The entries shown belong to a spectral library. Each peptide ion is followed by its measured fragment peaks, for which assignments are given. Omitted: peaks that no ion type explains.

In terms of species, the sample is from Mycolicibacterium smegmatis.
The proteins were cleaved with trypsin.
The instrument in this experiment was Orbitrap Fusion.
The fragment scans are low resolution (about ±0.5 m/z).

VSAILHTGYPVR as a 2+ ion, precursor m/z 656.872
m_z=136.09; RelativeIntensity=28; ann=Y immonium
m_z=159.06; RelativeIntensity=17; ann=a2
m_z=169.17; RelativeIntensity=31; ann=b2-H2O
m_z=175.14; RelativeIntensity=45; ann=y1
m_z=187.06; RelativeIntensity=17; ann=b2
m_z=240.17; RelativeIntensity=55; ann=b3-H2O
m_z=258.19; RelativeIntensity=24; ann=b3
m_z=343.29; RelativeIntensity=31; ann=a4
m_z=371.31; RelativeIntensity=37; ann=y3 or b4
m_z=415.35; RelativeIntensity=46; ann=y7++
m_z=462.89; RelativeIntensity=22; ann=y8-H2O++ or b9-H2O++
m_z=534.34; RelativeIntensity=19; ann=y4
m_z=591.43; RelativeIntensity=39; ann=y5
m_z=603.41; RelativeIntensity=17; ann=b6-H2O
m_z=692.39; RelativeIntensity=64; ann=y6
m_z=829.58; RelativeIntensity=100; ann=y7
m_z=942.58; RelativeIntensity=74; ann=y8
m_z=1055.66; RelativeIntensity=22; ann=y9
Confidence: almost certain, 99%

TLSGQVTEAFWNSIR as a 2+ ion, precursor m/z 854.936
m_z=159.11; RelativeIntensity=58; ann=W immonium
m_z=175.15; RelativeIntensity=26; ann=y1
m_z=187.14; RelativeIntensity=100; ann=a2
m_z=215.09; RelativeIntensity=23; ann=b2
m_z=302.35; RelativeIntensity=11; ann=b3
m_z=469.25; RelativeIntensity=12; ann=b5-H2O
m_z=489.24; RelativeIntensity=14; ann=y4
m_z=675.37; RelativeIntensity=18; ann=y5
m_z=822.51; RelativeIntensity=17; ann=y6
m_z=893.53; RelativeIntensity=23; ann=y7
m_z=1022.52; RelativeIntensity=22; ann=y8
m_z=1123.60; RelativeIntensity=65; ann=y9
m_z=1124.57; RelativeIntensity=23; ann=y9 isotope
m_z=1222.69; RelativeIntensity=26; ann=y10
m_z=1223.67; RelativeIntensity=11; ann=y10 isotope
Confidence: almost certain, 99%